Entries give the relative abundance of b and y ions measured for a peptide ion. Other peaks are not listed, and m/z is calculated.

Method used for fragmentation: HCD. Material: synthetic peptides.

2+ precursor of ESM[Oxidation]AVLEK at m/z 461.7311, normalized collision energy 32
147.113 90 y1
217.082 6 b2
276.155 49 y2
353.694 6 y6++
389.239 100 y3
397.210 3 y7++
488.308 42 y4
559.345 85 y5
706.380 17 y6
793.412 8 y7

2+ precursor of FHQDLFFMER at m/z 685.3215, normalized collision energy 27
175.119 7 y1
285.135 73 b2
304.162 1 y2
413.193 15 b3
435.202 4 y3
528.220 5 b4
582.270 8 y4
611.787 56 y9++
641.304 5 b5
729.339 13 y5
788.373 4 b6
842.423 18 y6
935.441 1 b7
957.450 32 y7
1085.508 100 y8
1222.567 1 y9

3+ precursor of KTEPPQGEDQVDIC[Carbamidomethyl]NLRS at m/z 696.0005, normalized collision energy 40
106.050 7 y1
230.150 4 b2
262.151 15 y2
325.158 5 y5++
341.182 7 b6++
359.193 28 b3
375.235 13 y3
456.245 18 b4
489.278 24 y4
553.298 7 b5
649.309 88 y5
681.357 15 b6
762.393 64 y6
867.421 7 b8
877.420 100 y7
976.488 20 y8
982.448 15 b9

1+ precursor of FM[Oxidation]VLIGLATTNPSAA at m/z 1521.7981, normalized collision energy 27
295.111 20 b2
345.177 51 y4
394.180 45 b3
459.220 18 y5
507.264 81 b4
620.348 62 b5
661.315 11 y7
677.369 56 b6
732.352 16 y8
790.453 64 b7
861.490 100 b8
902.458 20 y10
962.538 31 b9
1015.542 13 y11
1063.586 10 b10
1177.629 21 b11

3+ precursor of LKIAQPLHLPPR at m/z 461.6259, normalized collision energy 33
175.119 19 y1
241.658 1 y4++
242.186 22 b2
272.172 7 y2
277.687 1 b5++
310.187 31 y5++
326.213 2 b6++
355.270 10 b3
366.729 5 y6++
369.224 99 y3
415.256 63 y7++
426.307 1 b4
451.285 6 b8++
479.285 4 y8++
482.309 48 y4
514.804 23 y9++
554.366 6 b5
571.346 42 y10++
619.367 44 y5
635.393 13 y11++
651.419 5 b6
732.452 11 y6
764.503 5 b7
829.504 100 y7
901.562 4 b8
957.563 6 y8
1028.600 11 y9
1141.684 1 y10

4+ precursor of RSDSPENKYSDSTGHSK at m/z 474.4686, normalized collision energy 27
147.113 3 y1
186.106 4 y3++
214.616 6 y4++
223.603 2 b4++
234.145 14 y2
244.140 2 b2
265.140 11 y5++
272.130 9 b5++
308.656 30 y6++
336.651 4 b6++
359.167 52 b3
366.170 4 y7++
370.512 2 y10+++
371.204 8 y3
393.672 1 b7++
408.527 14 y11+++
409.686 7 y8++
427.190 2 b11+++
428.225 41 y4
446.199 100 b4
456.201 1 b12+++
457.720 3 b8++
483.892 39 y13+++
491.217 15 y9++
512.902 10 y14+++
529.273 29 y5
539.252 13 b9++
543.252 1 b5
551.245 1 y15+++
554.577 5 b15+++
555.265 11 y10++
582.768 10 b10++
583.587 5 b16+++
612.286 28 y11++
616.305 21 y6
640.281 58 b11++
672.295 31 b6
676.807 16 y12++
683.797 8 b12++
725.334 19 y13++
731.332 9 y7
734.321 1 b13++
762.832 2 b14++
768.850 1 y14++
786.338 13 b7
818.364 12 y8
914.433 3 b8
981.427 9 y9

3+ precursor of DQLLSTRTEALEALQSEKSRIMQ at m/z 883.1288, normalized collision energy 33
147.076 100 y1
244.093 54 b2
357.177 28 b3
553.785 10 y9++
558.288 10 b10++
610.327 10 y10++
614.830 11 b11++
634.334 11 y5
679.352 16 b12++
714.870 9 b13++
762.429 11 y6
891.472 15 y7
978.504 54 y8
1089.563 23 y19++
1106.562 27 y9
1115.569 14 b10
1146.105 22 y20++
1202.647 17 y21++
1228.653 11 b11

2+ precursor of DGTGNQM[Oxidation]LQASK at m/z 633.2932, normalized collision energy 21
147.113 29 y1
173.056 2 b2
234.145 74 y2
274.103 33 b3
305.182 100 y3
331.125 11 b4
433.241 54 y4
445.168 16 b5
468.234 11 y8++
496.745 42 y9++
546.325 37 y5
547.269 62 y10++
573.226 13 b6
575.780 18 y11++
693.360 50 y6
720.262 11 b7
821.419 32 y7
833.346 23 b8
935.461 29 y8
961.404 35 b9
992.483 60 y9
1032.442 29 b10
1119.474 17 b11

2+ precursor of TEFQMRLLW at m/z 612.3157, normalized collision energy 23
205.097 72 y1
231.098 69 b2
318.181 18 y2
378.166 10 b3
397.187 6 b6++
431.265 3 y3
453.729 22 b7++
497.271 36 y7++
506.225 6 b4
510.271 21 b8++
561.792 2 y8++
587.366 15 y4
637.265 5 b5
718.407 30 y5
793.366 11 b6
846.465 36 y6
906.450 36 b7
993.534 94 y7
1019.534 100 b8
1122.576 2 y8

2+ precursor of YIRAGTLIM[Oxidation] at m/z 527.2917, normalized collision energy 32
166.053 100 y1
277.155 1 b2
279.137 24 y2
388.227 1 b7++
392.221 1 y3
433.256 4 b3
561.314 2 b5
662.362 15 b6
775.446 72 b7
777.429 7 y7
888.530 47 b8
890.513 1 y8

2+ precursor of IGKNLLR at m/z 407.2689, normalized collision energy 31
171.113 5 b2
175.119 18 y1
288.203 8 y2
299.208 1 b3
322.216 19 y5++
350.727 50 y6++
401.287 17 y3
413.251 4 b4
515.330 78 y4
526.335 3 b5
639.419 1 b6
643.425 17 y5
700.446 100 y6